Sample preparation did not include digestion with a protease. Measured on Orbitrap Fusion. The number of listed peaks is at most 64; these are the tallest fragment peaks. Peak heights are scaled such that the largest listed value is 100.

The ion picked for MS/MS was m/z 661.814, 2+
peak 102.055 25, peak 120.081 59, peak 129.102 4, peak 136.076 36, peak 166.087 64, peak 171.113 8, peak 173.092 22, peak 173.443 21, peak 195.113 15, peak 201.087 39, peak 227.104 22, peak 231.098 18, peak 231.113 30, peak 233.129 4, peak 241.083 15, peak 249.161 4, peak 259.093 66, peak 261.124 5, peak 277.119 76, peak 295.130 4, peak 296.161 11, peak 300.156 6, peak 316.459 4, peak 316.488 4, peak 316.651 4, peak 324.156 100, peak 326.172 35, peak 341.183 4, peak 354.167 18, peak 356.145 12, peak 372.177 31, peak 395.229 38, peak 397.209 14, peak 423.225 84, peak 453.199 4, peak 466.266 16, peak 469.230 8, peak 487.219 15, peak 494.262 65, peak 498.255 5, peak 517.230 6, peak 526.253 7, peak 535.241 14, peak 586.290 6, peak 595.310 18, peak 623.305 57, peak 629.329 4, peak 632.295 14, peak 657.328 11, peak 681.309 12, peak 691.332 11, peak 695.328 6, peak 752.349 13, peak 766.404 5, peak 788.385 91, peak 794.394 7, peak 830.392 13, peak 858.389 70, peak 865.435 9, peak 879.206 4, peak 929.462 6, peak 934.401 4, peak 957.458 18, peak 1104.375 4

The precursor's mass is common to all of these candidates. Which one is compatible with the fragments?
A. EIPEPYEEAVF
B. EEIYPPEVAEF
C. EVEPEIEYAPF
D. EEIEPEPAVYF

Best fit: B
How many b and y ions does each candidate match? 3 for A, 10 for B, 1 for C and 3 for D.

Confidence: 0.99
Explained peaks: y1 (166.09) | y2 (295.13) | y6 (691.33) | y7 (788.39) | b2 (259.09) | b3 (372.18) | b4 (535.24) | b5 (632.30) | b7 (858.39) | b8 (957.46) | y2-H2O (277.12) | b2-H2O (241.08) | b3-H2O (354.17) | b4-H2O (517.23) | a1 (102.06) | a2 (231.10) | a7 (830.39) | a8 (929.46) | int. VA (171.11) | int. AE-CO (173.09) | int. PP (195.11) | int. AE (201.09) | int. PE (227.10) | int. YP-CO (233.13) | int. YP (261.12) | int. EVA (300.16) | int. PPE (324.16) | int. PEV (326.17) | int. PEVA (397.21) | int. PPEV (423.23) | int. YPPE (487.22) | int. PPEVA (494.26) | int. PEVAE (526.25) | int. PPEVAE (623.31) | F immonium (120.08) | Y immonium (136.08)